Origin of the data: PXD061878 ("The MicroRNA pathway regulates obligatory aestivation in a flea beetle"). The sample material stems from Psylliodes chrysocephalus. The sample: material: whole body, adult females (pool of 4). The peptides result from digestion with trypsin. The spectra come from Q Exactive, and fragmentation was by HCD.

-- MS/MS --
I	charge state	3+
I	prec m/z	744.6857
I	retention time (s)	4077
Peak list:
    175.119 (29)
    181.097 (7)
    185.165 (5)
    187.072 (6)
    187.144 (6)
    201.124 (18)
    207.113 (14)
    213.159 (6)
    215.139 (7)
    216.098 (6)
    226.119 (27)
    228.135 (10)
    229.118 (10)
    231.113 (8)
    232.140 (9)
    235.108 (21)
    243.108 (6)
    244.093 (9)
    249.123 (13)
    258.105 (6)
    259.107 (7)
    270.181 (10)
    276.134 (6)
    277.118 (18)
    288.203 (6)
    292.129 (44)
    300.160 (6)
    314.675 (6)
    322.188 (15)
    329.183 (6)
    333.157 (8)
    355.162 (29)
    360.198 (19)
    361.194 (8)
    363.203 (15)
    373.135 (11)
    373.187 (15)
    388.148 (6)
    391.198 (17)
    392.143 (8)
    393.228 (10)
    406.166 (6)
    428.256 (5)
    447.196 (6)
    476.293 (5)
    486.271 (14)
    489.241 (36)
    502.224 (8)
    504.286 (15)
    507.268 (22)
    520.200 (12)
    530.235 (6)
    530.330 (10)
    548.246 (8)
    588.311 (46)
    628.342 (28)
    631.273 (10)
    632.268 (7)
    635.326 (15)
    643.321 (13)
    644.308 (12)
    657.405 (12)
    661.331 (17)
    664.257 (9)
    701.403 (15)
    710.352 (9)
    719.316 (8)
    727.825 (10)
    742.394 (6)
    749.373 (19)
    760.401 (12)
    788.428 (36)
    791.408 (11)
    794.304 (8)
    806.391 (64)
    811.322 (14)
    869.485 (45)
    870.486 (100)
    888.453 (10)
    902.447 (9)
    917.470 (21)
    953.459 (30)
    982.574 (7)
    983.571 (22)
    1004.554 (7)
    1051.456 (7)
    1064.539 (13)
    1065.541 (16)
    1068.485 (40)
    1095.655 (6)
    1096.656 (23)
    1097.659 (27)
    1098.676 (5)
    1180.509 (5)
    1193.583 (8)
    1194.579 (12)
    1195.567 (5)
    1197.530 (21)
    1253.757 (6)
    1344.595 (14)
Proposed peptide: FGQNTLVQFEDFGNQNAFR 0.99
Modified residues: none
Elemental formula: C100H142N28O31
Mass error: -1.9 ppm
Matched intensity: 28%
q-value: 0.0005
Protein: Malic enzyme (PSYICH_LOCUS2304, A0A9P0CJJ4)
Protein positions: 306-324
Taxon: Psylliodes chrysocephalus
Order taken from the database: F1-Q3
Labelled peaks: 175.119 y(1); 322.188 y(2); 393.228 y(3); 507.268 y(4); 635.326 y(5); 749.373 y(6); 806.391 y(7); 953.459 y(8); 1068.485 y(9); 1197.530 y(10); 1344.595 y(11); 333.157 b(3); 447.196 b(4); 548.246 b(5); 661.331 b(6); 760.401 b(7); 888.453 b(8); 1051.456 y(9)-17; 1180.509 y(10)-17; 727.825 y(12)-18^2; 530.235 b(5)-18; 643.321 b(6)-18; 644.308 b(6)-17; 742.394 b(7)-18; 329.183 internal NTL; 392.143 internal FED